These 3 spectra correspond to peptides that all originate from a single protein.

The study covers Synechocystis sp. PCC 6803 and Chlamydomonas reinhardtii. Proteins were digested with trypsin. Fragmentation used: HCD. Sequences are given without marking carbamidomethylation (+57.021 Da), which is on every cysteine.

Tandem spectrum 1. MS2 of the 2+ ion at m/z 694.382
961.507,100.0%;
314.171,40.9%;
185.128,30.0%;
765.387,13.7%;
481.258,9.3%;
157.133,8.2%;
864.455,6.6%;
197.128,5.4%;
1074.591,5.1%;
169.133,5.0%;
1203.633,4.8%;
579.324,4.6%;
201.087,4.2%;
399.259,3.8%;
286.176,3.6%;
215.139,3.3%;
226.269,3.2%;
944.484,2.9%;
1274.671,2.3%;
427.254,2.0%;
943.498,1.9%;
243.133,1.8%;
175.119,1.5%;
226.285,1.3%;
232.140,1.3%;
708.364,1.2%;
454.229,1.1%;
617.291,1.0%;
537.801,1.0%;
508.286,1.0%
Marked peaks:
- y1, 175.119
- y2, 232.140
- y4, 508.286
- y5, 579.324
- y6, 708.364
- y7, 765.387
- y8, 864.455
- y9, 961.507
- y9++, 481.258
- y10, 1074.591
- y10++, 537.801
- y11, 1203.633
- y12, 1274.671
- b2, 185.128
- b3, 314.171
- b4, 427.254
- y9-H2O, 943.498
- y9-NH3, 944.484
- a2, 157.133
- a3, 286.176
- a4, 399.259
- internal PV-CO, 169.133
- internal PV, 197.128
- internal AE, 201.087
- internal EI-CO, 215.139
- internal EI, 243.133
- internal PVGEA, 454.229
- internal PVGEAY, 617.291
First choice: IAEIPVGEAYLGR (prob. 0.99)

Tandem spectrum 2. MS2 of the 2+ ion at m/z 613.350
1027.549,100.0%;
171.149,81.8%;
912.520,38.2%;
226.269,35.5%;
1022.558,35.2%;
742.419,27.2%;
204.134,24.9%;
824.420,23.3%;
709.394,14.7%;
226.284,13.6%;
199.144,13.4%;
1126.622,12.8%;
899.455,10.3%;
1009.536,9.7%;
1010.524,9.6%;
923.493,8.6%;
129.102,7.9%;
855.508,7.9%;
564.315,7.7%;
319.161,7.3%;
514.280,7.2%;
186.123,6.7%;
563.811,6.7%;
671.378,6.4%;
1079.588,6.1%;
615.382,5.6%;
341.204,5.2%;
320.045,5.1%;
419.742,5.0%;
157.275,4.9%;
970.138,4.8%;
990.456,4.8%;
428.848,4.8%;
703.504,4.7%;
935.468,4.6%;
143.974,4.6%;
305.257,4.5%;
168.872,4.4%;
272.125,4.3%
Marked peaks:
- y2, 204.134
- y3, 319.161
- y6, 671.378
- y7, 742.419
- y8, 855.508
- y9, 912.520
- y10, 1027.549
- y10++, 514.280
- y11, 1126.622
- y11++, 563.811
- b2, 199.144
- b10, 1022.558
- b11, 1079.588
- y1-H2O, 129.102
- y2-H2O, 186.123
- y8-NH3++, 419.742
- y10-H2O, 1009.536
- y10-NH3, 1010.524
- a2, 171.149
- internal VDG, 272.125
- y11++ isotope, 564.315
First choice: VVDGLARPVDGK (prob. 0.99)

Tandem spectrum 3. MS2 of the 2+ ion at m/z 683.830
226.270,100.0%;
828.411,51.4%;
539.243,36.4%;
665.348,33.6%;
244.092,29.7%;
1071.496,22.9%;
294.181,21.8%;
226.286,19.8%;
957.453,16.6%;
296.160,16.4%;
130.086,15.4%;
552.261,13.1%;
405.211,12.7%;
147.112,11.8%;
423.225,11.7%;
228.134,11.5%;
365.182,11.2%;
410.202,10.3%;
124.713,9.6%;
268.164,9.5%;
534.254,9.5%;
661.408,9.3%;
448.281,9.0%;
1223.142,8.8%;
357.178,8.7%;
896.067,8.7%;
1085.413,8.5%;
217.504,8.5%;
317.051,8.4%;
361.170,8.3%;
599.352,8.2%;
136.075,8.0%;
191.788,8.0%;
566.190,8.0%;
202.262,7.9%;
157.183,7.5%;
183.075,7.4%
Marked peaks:
- y1, 147.112
- y2, 294.181
- y3, 423.225
- y4, 552.261
- y5, 665.348
- y6, 828.411
- y7, 957.453
- y8, 1071.496
- b2, 183.075
- b3, 296.160
- b4, 410.202
- b5, 539.243
- y1-NH3, 130.086
- y3-H2O, 405.211
- y4-H2O, 534.254
- a3, 268.164
- internal IN, 228.134
- internal NE, 244.092
- internal INE, 357.178
- Y immonium, 136.075
First choice: (-17.03)-QAINEYLEEFK (prob. 0.99)

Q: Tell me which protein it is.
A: ATP synthase subunit alpha, chloroplastic (atpA, P26526, Chlamydomonas reinhardtii).

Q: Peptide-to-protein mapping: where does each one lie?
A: IAEIPVGEAYLGR (95-107), VVDGLARPVDGK (108-119), QAINEYLEEFK (492-502).

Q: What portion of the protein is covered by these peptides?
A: 36/508 residues (7%).